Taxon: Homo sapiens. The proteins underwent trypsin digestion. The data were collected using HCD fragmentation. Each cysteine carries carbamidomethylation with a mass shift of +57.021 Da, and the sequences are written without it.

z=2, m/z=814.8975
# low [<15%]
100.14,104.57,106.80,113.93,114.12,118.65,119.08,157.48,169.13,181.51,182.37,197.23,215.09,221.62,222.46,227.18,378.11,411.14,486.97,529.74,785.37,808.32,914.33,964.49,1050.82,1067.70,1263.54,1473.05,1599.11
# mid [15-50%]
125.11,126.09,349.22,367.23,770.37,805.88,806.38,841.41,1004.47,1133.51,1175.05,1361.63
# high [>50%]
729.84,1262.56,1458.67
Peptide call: [+42.0106]-KPVEEYANCHLAR [99%]
Formula: C70H109N21O22S; Calculated monoisotopic mass: 1627.7777 Da; Precursor error: +1.7 ppm; Measured neutral mass: 1627.780 Da; Order taken from the database: N8-C9, H10-R13
Peak assignments: 349.22 b3-H2O; 367.23 b3; 729.84 y12^2+; 770.37 y6; 805.88 p-H2O^2+; 806.38 p-NH3^2+; 841.41 y7; 1004.47 y8; 1133.51 b9; 1262.56 y10; 1361.63 y11; 1458.67 y12